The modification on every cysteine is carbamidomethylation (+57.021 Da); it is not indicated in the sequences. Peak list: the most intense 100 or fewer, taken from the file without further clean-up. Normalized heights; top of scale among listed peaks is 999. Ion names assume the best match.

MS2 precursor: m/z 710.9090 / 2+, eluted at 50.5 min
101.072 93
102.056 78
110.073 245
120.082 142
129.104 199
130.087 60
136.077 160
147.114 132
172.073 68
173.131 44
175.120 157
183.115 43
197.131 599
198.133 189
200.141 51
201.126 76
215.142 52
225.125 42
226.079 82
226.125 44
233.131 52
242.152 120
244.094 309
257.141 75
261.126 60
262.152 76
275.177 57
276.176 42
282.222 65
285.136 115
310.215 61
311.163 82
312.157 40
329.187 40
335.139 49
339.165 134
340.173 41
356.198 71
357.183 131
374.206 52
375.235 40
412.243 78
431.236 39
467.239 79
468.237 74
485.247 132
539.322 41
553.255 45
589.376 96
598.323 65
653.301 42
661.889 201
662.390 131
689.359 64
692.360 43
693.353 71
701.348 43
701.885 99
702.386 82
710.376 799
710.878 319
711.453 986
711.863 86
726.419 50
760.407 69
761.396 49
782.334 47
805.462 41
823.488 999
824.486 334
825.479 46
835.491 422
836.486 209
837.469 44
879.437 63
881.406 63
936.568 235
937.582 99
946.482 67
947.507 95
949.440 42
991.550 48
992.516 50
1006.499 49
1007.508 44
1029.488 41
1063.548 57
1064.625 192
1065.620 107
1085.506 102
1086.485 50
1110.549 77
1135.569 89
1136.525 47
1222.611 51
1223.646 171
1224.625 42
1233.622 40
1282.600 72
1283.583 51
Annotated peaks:
  101.072 immonium Q
  102.056 a1
  110.073 immonium H
  175.120 y1
  226.079 b2-H2O
  244.094 b2
  262.152 y2
  329.187 a3
  339.165 b3-H2O
  357.183 b3
  375.235 y3
  412.243 y7^2
  467.239 b8^2
  485.247 b4
  589.376 y5
  598.323 b5
  701.885 p-H2O^2
  702.386 p-H2O^2 M+1
  726.419 y6
  805.462 y7-H2O
  823.488 y7
  824.486 y7 M+1
  936.568 y8
  1064.625 y9
  1065.620 y9 M+1
Plausible peptides:
  ENIQLPHTLLSR (confidence 0.99)
Modified residues: none
Monoisotopic mass: 1419.7834 Da
Cleavages seen: 10 of 11
Source protein: DNA replication licensing factor MCM4 (MCM4, P33991)
Position in protein: 632-643
Taxon: Homo sapiens
Termini: one end was not made by the enzyme
Residues whose order the peaks leave open: E1-N2

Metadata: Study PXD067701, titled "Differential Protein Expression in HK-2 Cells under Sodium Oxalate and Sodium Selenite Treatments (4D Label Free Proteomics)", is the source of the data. Origin (species): Homo sapiens. Recorded for this sample: strain: HK-2; material: cells. Proteins were proteolysed with trypsin. Tandem mass spectra were obtained on Q Exactive by means of HCD fragmentation.